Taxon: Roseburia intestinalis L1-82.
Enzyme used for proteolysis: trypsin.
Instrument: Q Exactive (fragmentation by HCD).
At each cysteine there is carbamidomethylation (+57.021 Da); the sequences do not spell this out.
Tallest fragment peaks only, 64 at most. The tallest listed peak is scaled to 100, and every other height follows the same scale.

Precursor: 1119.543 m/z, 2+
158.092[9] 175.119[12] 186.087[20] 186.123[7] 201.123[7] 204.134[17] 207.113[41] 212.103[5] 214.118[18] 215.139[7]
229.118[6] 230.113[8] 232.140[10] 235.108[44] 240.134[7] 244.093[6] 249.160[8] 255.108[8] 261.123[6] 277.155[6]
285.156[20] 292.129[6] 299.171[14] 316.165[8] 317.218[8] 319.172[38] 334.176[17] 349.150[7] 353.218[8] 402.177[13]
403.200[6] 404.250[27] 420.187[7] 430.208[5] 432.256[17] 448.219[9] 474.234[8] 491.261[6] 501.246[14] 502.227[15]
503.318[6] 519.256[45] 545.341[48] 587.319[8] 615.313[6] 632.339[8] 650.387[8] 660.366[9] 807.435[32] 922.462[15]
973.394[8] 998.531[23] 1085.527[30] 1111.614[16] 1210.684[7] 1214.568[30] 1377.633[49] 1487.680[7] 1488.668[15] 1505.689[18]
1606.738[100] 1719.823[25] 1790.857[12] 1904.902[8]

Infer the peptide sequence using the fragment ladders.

A precursor at m/z 1119.543 with charge 2+ means a neutral mass of 2237.071 Da.

Reading the y ions from the C-terminus, with water plus a proton (19.018) as the start:
y1 175.119: +156.101 = R
y2 232.140: +57.021 = G
y3 319.172: +87.032 = S
y4 432.256: +113.084 = L/I
y5 545.341: +113.085 = L/I
y6 660.366: +115.025 = D
y7 807.435: +147.069 = F
y8 922.462: +115.027 = D
y9 1085.527: +163.065 = Y
y10 1214.568: +129.041 = E
y11 1377.633: +163.065 = Y
y12 1505.689: +128.056 = Q
y13 1606.738: +101.049 = T
y14 1719.823: +113.085 = L/I
y15 1790.857: +71.034 = A
y16 1904.902: +114.045 = N
Mass difference, last y ion to MH+: 333.18 = an unread stretch

The b ions, taken from the N-terminus, build up from a proton (1.007):
b2 235.108: +234.101 = perhaps A + Y, or F + S, or H + P (order unknown)
b3 334.176: +99.068 = V
b4 448.219: +114.043 = N
b5 519.256: +71.037 = A
b6 632.339: +113.083 = L/I

Putting the steps together: (234.101 Da)VNALTQYEYDFDLLSGR. This is not a full sequence. L is written for L/I.

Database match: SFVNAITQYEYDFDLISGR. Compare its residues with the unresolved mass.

The gap of 234.101 is SF, calculated 234.100.
Calculated mass 2237.064 Da; observed 2237.071 Da.

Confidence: very strong, 99%
Peaks accounted for:
| m/z | ion |
|---|---|
| 1606.738 | y13+ |
| 1377.633 | y11+ |
| 545.341 | y5+ |
| 519.256 | b5+ |
| 235.108 | b2+ |
| 207.113 | a2+ |
| 319.172 | y3+ |
| 807.435 | y7+ |
| 1085.527 | y9+ |
| 1214.568 | y10+ |
| 1719.823 | y14+ |
| 186.087 | int NA |
| 285.156 | int VNA |
| 214.118 | int VN |
| 1505.689 | y12+ |
| 334.176 | b3+ |
| 432.256 | y4+ |
| 502.227 | b5-NH3+ |
| 922.462 | y8+ |
| 1488.668 | y12-NH3+ |
| 299.171 | int NAI |
| 501.246 | b5-H2O+ |
| 1790.857 | y15+ |
| 175.119 | y1+ |
| 232.140 | y2+ |
| 158.092 | y1-NH3+ |
| 660.366 | y6+ |
| 448.219 | b4+ |
| 316.165 | b3-H2O+ |
| 230.113 | int TQ |
| 632.339 | b6+ |
| 1904.902 | y16+ |
| 201.123 | int IS |
| 215.139 | int IT |
| 186.123 | int VN-CO |
| 1487.680 | y12-H2O+ |
| 229.118 | int DL |
| 491.261 | a5+ |
| 615.313 | b6-NH3+ |
| 292.129 | int QY |
| 430.208 | b4-H2O+ |
| 212.103 | int TQ-H2O |